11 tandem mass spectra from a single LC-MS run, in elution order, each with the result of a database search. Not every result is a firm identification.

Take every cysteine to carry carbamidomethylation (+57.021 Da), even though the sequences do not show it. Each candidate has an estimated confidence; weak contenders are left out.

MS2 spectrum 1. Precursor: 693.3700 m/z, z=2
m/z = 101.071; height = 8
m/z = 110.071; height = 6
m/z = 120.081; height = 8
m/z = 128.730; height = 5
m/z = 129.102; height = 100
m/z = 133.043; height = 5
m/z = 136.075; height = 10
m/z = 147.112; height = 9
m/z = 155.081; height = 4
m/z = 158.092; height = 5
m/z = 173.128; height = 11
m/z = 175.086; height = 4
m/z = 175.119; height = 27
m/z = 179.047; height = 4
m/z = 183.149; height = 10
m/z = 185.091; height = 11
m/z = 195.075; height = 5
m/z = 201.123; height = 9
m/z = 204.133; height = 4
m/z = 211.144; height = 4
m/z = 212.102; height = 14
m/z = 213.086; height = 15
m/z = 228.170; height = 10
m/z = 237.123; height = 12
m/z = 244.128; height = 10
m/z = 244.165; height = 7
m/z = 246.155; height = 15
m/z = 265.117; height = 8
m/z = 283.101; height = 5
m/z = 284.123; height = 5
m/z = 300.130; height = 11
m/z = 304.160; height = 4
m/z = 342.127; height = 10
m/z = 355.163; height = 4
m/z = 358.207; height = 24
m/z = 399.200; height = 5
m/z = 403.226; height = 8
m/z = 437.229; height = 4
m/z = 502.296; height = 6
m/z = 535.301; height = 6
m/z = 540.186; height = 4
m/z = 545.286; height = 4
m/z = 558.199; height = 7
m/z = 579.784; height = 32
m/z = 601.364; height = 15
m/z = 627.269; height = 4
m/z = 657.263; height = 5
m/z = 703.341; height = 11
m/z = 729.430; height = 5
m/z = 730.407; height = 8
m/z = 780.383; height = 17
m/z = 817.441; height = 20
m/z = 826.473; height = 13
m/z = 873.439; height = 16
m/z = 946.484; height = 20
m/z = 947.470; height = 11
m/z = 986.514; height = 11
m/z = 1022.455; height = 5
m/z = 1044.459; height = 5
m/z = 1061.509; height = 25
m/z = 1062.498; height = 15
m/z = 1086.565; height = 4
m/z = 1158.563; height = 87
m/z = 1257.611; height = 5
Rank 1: KVPDESEVVVER [99%]
Mass error: +4.1 ppm
Share of listed intensity explained: 37%
Residues whose order the peaks leave open: K1-V2
Peaks accounted for: {"y_1-NH3": 158.092, "y_1": 175.119, "b_2-NH3": 211.144, "b_2": 228.170, "y_2": 304.160, "int(PDE)": 342.127, "y_3": 403.226, "y_4": 502.296, "int(PDESE)": 558.199, "y_10++": 579.784, "y_5": 601.364, "y_6": 730.407, "y_7": 817.441, "y_8": 946.484, "y_9": 1061.509, "y_10": 1158.563}

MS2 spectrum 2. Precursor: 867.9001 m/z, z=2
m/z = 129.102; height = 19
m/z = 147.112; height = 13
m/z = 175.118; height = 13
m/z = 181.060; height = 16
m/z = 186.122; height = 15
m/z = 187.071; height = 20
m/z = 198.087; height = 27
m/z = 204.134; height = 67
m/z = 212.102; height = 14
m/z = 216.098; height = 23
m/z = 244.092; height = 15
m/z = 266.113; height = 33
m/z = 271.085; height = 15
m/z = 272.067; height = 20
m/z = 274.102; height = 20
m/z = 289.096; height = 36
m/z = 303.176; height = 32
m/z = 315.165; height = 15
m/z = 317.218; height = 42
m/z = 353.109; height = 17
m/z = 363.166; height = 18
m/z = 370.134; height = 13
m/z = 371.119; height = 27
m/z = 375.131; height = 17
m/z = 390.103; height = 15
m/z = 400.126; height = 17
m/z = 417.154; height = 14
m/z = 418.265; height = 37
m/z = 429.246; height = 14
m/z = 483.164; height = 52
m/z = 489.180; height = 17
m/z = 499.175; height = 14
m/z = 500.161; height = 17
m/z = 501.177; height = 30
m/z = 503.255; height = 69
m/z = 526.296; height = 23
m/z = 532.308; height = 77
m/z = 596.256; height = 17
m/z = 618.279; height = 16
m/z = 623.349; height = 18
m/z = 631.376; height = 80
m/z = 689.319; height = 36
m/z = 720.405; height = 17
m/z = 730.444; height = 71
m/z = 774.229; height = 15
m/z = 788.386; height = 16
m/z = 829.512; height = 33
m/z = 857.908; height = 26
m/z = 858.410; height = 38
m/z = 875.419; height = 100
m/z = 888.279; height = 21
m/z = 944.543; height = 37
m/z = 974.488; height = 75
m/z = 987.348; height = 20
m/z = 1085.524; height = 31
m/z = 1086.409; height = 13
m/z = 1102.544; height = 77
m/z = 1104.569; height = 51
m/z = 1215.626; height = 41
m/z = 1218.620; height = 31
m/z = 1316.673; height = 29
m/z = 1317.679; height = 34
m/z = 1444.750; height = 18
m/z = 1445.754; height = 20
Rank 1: QSS(fo)GENCDVVVNTLGK [80%]; QS(fo)SGENCDVVVNTLGK [10%]
Peaks accounted for (best match): {"y_1-H2O": 129.102, "y_1": 147.112, "y_2-H2O": 186.122, "b_2-H2O": 198.087, "y_2": 204.134, "b_2": 216.098, "int(VNT)": 315.165, "y_3": 317.218, "b_4-H2O": 370.134, "b_4-NH3": 371.119, "int(CDV)": 375.131, "y_4": 418.265, "b_5-H2O": 499.175, "b_5-NH3": 500.161, "y_5": 532.308, "y_6": 631.376, "y_7": 730.444, "b_7-NH3": 774.229, "y_8": 829.512, "b_8-H2O": 888.279, "y_9": 944.543, "b_9-H2O": 987.348, "b_10-H2O": 1086.409, "y_10": 1104.569, "y_11": 1218.620}

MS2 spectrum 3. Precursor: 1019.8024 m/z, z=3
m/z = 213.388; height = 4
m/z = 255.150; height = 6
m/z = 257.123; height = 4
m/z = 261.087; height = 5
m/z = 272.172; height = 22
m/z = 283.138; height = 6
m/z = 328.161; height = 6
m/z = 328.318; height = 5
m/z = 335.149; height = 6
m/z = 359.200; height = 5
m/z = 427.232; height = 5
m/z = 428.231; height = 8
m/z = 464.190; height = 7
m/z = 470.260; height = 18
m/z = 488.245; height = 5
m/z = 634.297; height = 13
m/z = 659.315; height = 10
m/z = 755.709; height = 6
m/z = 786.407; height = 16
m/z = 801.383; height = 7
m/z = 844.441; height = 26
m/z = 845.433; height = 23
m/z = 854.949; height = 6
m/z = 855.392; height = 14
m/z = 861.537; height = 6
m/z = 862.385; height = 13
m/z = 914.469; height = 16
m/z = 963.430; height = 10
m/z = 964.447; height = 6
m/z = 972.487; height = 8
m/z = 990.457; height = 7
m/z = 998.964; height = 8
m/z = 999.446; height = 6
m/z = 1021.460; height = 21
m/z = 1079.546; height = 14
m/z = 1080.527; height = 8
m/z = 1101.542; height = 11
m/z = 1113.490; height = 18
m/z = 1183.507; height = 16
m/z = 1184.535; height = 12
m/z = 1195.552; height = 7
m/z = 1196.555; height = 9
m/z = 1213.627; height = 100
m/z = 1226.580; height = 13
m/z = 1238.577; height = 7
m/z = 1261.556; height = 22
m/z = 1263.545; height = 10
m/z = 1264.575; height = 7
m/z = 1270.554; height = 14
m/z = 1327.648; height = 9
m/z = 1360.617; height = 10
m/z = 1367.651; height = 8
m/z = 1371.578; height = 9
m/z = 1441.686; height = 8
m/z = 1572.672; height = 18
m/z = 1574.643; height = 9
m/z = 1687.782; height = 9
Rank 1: MELERPGGNEITRGGSTSYGTGSETESPR at M+2 [85%]
Share of listed intensity explained: 25%
Residues whose order the peaks leave open: M1-E2, L3-R5, P6-E10, G14-S16, Y19-G20, G22-T25, P28-R29
Peaks accounted for: {"y_2-NH3": 255.150, "b_2": 261.087, "y_2": 272.172, "y_3": 359.200, "y_4": 488.245, "b_5": 659.315, "y_8": 862.385, "y_9": 963.430, "b_10": 1113.490, "y_11": 1183.507, "b_11": 1226.580, "y_12": 1270.554, "b_12": 1327.648, "y_13": 1371.578, "y_16": 1572.672}

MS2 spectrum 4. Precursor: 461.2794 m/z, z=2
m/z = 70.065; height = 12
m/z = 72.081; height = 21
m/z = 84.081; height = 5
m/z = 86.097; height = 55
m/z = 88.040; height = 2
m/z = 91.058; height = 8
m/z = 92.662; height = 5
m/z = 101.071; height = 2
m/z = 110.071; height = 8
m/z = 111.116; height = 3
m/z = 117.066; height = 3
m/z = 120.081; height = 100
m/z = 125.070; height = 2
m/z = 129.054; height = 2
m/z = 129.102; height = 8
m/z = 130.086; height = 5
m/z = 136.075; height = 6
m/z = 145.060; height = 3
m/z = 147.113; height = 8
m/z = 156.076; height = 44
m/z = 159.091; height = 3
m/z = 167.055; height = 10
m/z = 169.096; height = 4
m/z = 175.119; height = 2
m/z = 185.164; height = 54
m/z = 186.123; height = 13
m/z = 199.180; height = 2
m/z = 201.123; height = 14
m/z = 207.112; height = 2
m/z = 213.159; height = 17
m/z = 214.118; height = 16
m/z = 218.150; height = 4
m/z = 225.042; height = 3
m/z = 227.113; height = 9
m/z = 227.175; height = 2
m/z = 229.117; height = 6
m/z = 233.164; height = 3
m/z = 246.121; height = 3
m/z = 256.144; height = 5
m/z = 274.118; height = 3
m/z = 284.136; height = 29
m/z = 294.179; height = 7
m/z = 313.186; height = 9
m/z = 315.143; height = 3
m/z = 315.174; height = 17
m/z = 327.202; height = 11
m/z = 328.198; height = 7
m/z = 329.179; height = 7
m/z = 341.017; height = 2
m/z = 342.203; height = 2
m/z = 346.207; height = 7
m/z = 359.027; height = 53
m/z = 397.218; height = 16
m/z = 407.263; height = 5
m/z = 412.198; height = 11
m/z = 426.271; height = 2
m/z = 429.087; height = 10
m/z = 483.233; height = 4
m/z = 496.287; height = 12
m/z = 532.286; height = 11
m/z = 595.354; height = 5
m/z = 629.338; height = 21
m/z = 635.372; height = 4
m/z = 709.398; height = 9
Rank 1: LVNVVLGAH [99%]
Mass error: -0.1 ppm
Share of listed intensity explained: 41%
Residues whose order the peaks leave open: L1-V2
Peaks accounted for: {"Imm-V": 72.081, "Imm-L/I": 86.097, "Imm-H": 110.071, "y_1": 156.076, "a_2": 185.164, "b_2": 213.159, "y_2": 227.113, "y_3": 284.136, "int(VNV)": 313.186, "b_3": 327.202, "y_4": 397.218, "b_4": 426.271, "y_5": 496.287, "y_6": 595.354, "y_7": 709.398}

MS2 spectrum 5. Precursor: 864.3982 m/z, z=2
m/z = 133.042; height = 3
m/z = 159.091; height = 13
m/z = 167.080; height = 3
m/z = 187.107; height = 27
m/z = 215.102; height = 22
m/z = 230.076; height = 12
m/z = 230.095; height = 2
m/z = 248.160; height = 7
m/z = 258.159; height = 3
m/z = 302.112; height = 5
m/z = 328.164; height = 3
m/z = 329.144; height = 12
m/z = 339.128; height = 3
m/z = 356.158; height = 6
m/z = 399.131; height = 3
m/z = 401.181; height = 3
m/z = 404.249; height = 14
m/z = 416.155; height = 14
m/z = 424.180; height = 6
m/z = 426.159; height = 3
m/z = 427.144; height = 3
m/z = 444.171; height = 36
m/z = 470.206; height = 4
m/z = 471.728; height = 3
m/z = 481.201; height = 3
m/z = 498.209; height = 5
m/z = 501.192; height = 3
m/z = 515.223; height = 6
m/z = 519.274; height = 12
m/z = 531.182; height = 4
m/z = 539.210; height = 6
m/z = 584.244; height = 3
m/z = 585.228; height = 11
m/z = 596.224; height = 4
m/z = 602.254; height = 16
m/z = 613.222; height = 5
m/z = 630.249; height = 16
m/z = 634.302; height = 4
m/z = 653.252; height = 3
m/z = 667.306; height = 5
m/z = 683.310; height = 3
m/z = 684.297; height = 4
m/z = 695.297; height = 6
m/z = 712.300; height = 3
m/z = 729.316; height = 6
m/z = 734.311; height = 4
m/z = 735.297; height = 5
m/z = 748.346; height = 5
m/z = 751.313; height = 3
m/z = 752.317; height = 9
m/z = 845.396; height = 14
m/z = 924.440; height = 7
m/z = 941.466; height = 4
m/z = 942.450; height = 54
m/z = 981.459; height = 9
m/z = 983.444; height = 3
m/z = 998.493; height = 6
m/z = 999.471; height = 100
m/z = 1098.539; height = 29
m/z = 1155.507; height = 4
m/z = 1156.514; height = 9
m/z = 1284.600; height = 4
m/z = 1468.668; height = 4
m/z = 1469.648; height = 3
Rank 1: DVNDWVGPPNDN(deam)GVTK [99%]
Mass error: +1.2 ppm
Share of listed intensity explained: 77%
Residues whose order the peaks leave open: D1-V2, G13-V14, T15-K16
Peaks accounted for: {"Imm-W": 159.091, "a_2": 187.107, "b_2": 215.102, "int(ND)": 230.076, "y_2": 248.160, "int(DW)": 302.112, "b_3": 329.144, "int(DWV)": 401.181, "y_4": 404.249, "int(NDW)": 416.155, "int(PPND)": 424.180, "b_4-H2O": 426.159, "b_4-NH3": 427.144, "b_4": 444.171, "y_9++": 471.728, "int(VNDW)": 515.223, "y_5": 519.274, "int(PPNDN(deam))": 539.210, "a_5": 602.254, "b_5-NH3": 613.222, "b_5": 630.249, "y_6": 634.302, "b_6": 729.316, "y_7": 748.346, "y_8": 845.396, "y_9-H2O": 924.440, "y_9": 942.450, "y_10-H2O": 981.459, "y_10": 999.471, "y_11": 1098.539}

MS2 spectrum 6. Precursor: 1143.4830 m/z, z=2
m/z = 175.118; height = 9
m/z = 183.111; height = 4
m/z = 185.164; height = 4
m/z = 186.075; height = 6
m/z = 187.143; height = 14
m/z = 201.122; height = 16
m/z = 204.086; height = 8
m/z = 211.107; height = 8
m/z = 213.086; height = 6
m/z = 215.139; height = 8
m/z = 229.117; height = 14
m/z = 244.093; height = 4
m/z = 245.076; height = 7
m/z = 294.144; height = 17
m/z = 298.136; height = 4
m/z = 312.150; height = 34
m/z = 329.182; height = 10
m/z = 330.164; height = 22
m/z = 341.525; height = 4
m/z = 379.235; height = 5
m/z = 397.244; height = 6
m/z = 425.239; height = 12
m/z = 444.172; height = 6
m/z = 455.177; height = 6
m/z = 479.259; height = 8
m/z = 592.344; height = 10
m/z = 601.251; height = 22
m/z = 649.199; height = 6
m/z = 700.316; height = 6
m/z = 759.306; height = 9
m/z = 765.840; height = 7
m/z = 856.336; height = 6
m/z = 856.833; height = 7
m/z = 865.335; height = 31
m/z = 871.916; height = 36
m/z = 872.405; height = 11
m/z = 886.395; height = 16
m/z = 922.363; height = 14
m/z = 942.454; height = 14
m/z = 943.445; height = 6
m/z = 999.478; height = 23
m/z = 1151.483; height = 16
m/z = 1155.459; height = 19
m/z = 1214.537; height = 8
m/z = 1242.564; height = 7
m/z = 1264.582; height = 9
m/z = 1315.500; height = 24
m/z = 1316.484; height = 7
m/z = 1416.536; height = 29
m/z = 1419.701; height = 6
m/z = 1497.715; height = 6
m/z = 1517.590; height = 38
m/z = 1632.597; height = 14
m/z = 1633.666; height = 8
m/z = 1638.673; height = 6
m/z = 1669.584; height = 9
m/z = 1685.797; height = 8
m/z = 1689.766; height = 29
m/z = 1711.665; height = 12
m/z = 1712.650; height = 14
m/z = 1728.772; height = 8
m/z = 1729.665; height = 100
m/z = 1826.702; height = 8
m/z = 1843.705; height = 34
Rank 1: EVTINPDTTCGN(-nh3)DWVCEHR [70%]
Peaks accounted for: {"y_1": 175.118, "int(TI-CO)": 187.143, "a_2": 201.122, "b_2-H2O": 211.107, "int(PD)": 213.086, "int(TI)": 215.139, "b_2": 229.117, "int(TIN)": 329.182, "b_3": 330.164, "b_4-H2O": 425.239, "y_4": 601.251, "y_5": 700.316, "y_14-H2O++": 856.336, "y_14-H2O++ isotope": 856.833, "y_14++": 865.335, "y_6": 886.395, "y_15++": 922.363, "y_9": 1155.459, "y_10": 1315.500, "y_11": 1416.536, "y_12": 1517.590, "y_13": 1632.597, "y_14-H2O": 1711.665, "y_14-NH3": 1712.650, "y_14": 1729.665, "y_15": 1843.705}

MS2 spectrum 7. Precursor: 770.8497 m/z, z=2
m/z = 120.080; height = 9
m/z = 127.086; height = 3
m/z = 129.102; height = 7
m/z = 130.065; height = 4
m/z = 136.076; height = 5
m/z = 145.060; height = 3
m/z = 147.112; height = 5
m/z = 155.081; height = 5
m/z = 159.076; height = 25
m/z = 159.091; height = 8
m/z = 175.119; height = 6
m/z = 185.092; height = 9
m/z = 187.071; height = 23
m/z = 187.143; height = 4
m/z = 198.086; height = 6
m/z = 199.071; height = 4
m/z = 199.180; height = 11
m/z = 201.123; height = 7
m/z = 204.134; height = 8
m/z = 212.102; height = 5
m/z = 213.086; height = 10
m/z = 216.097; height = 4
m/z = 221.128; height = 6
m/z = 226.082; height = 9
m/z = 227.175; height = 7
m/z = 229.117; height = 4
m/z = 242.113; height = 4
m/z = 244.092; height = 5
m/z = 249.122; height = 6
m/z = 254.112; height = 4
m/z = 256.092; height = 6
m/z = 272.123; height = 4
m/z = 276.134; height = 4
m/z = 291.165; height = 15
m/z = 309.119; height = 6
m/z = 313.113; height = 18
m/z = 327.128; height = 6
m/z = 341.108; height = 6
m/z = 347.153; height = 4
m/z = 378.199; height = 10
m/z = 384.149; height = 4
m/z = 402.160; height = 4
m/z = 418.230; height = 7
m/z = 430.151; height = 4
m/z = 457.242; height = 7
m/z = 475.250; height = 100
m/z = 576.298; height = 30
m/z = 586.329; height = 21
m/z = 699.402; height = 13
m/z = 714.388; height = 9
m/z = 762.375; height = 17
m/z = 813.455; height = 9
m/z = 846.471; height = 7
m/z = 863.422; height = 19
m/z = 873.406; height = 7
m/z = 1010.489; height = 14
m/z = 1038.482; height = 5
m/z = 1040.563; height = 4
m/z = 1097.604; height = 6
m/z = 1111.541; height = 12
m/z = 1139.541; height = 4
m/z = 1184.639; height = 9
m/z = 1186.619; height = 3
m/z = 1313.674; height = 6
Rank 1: DASGAT(fo)FTWTPSSGK [90%]
Mass error: +0.5 ppm
Share of listed intensity explained: 61%
Residues whose order the peaks leave open: D1-A2, S3-A5
Peaks accounted for: {"Imm-F": 120.080, "y_1-H2O": 129.102, "int(SG)": 145.060, "y_1": 147.112, "a_2": 159.076, "Imm-W": 159.091, "int(PS)": 185.092, "b_2": 187.071, "int(ASG-H2O)": 198.086, "y_2": 204.134, "int(ASG)": 216.097, "int(FT-CO)": 221.128, "int(FT)": 249.122, "int(PSS-H2O)": 254.112, "b_3-H2O": 256.092, "int(PSS)": 272.123, "y_3": 291.165, "b_4-H2O": 313.113, "y_4": 378.199, "b_5-H2O": 384.149, "b_5": 402.160, "y_5-H2O": 457.242, "y_5": 475.250, "y_6": 576.298, "y_7": 762.375, "y_8": 863.422, "y_9": 1010.489, "y_10": 1139.541}

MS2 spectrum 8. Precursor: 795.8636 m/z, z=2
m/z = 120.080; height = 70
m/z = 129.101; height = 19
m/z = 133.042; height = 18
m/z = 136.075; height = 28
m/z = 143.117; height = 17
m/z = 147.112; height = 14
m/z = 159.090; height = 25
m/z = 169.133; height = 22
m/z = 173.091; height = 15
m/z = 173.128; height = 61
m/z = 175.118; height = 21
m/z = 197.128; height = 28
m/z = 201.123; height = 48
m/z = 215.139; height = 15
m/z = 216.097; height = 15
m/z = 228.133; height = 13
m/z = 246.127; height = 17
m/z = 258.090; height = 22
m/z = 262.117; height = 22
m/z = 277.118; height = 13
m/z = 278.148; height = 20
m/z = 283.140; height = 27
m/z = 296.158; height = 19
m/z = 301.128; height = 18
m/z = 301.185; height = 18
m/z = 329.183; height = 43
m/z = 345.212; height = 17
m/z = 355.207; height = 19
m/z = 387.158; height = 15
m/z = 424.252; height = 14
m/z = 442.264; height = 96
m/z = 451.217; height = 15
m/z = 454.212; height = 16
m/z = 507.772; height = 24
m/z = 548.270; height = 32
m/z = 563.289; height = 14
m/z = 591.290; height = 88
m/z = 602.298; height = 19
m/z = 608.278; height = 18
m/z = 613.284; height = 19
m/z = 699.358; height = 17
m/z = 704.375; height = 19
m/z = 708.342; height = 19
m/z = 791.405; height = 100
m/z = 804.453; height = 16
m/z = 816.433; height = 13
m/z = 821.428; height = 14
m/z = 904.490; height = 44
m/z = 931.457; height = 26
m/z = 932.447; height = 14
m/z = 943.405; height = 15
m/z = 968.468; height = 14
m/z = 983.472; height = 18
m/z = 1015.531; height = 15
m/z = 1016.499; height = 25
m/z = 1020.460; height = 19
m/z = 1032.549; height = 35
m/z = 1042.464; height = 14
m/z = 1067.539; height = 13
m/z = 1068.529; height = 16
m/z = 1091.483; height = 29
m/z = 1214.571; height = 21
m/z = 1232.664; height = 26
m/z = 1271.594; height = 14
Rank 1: (carb)-GATGGLCDLTCPPTK [80%]
Peaks accounted for: {"y_1-H2O": 129.101, "Imm-C(cam)": 133.042, "y_1": 147.112, "y_3": 345.212, "b_5": 387.158, "y_4-H2O": 424.252, "y_4": 442.264, "y_5": 602.298, "y_7": 816.433, "y_8": 931.457, "y_9": 1091.483}

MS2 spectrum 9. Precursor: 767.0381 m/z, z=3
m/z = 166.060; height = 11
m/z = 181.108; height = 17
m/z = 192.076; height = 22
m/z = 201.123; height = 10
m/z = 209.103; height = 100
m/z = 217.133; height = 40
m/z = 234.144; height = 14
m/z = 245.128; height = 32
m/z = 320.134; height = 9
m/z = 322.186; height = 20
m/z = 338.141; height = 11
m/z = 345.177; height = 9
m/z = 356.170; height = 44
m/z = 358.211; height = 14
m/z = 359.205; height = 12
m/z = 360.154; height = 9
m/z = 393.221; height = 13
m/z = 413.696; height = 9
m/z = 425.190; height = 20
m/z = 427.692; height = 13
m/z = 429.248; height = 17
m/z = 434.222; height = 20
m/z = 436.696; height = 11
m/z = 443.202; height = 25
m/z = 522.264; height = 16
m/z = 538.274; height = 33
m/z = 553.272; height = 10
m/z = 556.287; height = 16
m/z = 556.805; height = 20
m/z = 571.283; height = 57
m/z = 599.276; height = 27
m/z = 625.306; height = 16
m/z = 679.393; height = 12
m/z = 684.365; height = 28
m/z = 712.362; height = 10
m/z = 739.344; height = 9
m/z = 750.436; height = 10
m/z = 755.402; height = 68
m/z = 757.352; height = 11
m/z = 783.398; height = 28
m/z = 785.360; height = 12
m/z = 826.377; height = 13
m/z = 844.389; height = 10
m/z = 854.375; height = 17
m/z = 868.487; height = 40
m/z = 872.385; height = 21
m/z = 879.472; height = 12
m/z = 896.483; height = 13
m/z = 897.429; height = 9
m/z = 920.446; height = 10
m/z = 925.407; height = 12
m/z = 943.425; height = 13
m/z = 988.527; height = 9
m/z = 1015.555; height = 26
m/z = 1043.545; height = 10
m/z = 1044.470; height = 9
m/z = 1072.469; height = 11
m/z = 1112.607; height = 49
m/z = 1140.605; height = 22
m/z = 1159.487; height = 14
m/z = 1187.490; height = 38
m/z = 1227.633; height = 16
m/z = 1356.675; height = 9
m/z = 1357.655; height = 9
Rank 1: AHFSISNS(fo)AEDPFIAIHAESK [80%]; AHFSIS(fo)NSAEDPFIAIHAESK [10%]
Peaks accounted for (best match): {"a_2": 181.108, "int(SI)": 201.123, "b_2": 209.103, "int(PF-CO)": 217.133, "y_2": 234.144, "int(PF)": 245.128, "int(AIH)": 322.186, "y_3-H2O": 345.177, "b_3": 356.170, "int(PFI)": 358.211, "int(DPF)": 360.154, "int(AIHA)": 393.221, "b_4-H2O": 425.190, "b_8-H2O++": 427.692, "int(PFIA)": 429.248, "y_4": 434.222, "b_8++": 436.696, "b_4": 443.202, "b_5-H2O": 538.274, "y_5-H2O": 553.272, "b_5": 556.287, "y_10++": 556.805, "y_5": 571.283, "b_6-H2O": 625.306, "int(PFIAIH)": 679.393, "y_6": 684.365, "b_7-H2O": 739.344, "y_7": 755.402, "a_8": 844.389, "b_8-H2O": 854.375, "y_8": 868.487, "b_8": 872.385, "y_17-NH3++": 920.446, "b_9-H2O": 925.407, "b_9": 943.425, "y_9": 1015.555, "a_10": 1044.470, "b_10": 1072.469, "y_10": 1112.607, "b_11": 1187.490, "y_11": 1227.633, "y_12": 1356.675}

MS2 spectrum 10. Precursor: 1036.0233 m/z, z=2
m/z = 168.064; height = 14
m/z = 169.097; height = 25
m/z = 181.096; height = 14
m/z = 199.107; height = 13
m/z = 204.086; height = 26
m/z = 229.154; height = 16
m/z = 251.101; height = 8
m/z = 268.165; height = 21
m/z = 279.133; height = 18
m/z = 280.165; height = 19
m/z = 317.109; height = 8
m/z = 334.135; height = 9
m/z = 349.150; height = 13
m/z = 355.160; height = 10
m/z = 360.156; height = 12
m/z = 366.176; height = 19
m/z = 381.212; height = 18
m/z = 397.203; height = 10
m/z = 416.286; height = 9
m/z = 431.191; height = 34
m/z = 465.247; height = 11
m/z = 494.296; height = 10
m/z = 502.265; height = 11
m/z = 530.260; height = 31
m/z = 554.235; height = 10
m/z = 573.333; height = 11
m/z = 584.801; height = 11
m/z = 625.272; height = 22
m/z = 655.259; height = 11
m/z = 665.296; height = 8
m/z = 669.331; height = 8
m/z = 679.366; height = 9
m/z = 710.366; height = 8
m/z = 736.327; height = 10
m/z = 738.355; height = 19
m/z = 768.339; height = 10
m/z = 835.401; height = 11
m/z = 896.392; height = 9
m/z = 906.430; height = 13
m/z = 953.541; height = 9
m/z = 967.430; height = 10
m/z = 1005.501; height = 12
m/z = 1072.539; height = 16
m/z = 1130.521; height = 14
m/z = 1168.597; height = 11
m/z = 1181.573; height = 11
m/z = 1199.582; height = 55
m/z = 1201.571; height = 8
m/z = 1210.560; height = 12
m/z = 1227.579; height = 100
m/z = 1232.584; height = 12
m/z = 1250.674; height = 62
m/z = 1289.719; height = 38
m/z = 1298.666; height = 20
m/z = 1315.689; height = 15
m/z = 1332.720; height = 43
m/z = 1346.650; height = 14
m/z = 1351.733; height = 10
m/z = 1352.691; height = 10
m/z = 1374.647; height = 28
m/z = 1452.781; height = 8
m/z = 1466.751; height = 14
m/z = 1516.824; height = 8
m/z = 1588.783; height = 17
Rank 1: ANPTVTLFPPSS(fo)EELQANK [20%]; ANPTVTLFPPS(fo)SEELQANK [20%]
Peaks accounted for (best match): {"b_4-H2O": 366.176, "b_5-H2O": 465.247, "y_5": 573.333, "y_10": 1130.521, "y_11-NH3": 1210.560, "y_11": 1227.579, "y_12": 1374.647, "y_14": 1588.783}

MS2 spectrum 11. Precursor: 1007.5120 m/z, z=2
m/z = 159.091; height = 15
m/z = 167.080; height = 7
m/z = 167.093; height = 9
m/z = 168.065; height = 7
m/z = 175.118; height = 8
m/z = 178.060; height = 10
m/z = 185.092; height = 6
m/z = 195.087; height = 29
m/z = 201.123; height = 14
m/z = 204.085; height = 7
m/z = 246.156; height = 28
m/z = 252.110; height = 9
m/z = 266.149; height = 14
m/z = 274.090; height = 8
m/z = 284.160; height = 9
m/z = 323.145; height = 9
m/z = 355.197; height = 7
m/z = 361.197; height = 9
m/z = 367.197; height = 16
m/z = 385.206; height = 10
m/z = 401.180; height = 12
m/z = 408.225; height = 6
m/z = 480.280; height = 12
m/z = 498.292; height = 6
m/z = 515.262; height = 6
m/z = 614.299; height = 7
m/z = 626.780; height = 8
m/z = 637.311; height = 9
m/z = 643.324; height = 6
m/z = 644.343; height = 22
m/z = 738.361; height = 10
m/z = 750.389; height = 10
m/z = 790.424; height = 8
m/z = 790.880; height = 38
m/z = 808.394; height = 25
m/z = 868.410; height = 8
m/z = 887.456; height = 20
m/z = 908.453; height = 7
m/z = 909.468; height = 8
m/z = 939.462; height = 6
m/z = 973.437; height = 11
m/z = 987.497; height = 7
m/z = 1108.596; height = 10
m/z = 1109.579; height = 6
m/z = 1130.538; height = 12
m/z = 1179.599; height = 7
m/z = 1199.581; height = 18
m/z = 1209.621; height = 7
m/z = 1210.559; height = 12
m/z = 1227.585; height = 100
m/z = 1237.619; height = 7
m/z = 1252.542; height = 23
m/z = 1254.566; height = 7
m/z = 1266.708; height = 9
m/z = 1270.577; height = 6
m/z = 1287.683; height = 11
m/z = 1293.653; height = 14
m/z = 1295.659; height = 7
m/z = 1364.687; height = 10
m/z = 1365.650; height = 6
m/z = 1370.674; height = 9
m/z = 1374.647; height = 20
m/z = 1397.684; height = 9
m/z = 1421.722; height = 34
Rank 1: NQRGHGAGGASILTFWDAR [90%]
Mass error: +8.2 ppm
Share of listed intensity explained: 19%
Residues whose order the peaks leave open: N1-R3, G4-H5, S11-I12, L13-D17
Peaks accounted for: {"Imm-W": 159.091, "y_1": 175.118, "y_2": 246.156, "y_16++": 808.394, "y_7": 908.453, "y_9": 1108.596, "y_10": 1179.599, "y_12": 1293.653, "y_13": 1364.687, "y_14": 1421.722}

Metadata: Organism(s): Homo sapiens. Saliva from people presenting with symptoms suggestive of tuberculosis was profiled by label-free shotgun proteomics to find candidate diagnostic protein biomarkers. Eleven confirmed TB cases were age-matched with eleven patients with other respiratory diseases, and pooled TB and non-TB samples were also run. Recorded for this sample: material: saliva. Enzyme: trypsin. The instrument in this experiment was Q Exactive; ions were fragmented by HCD.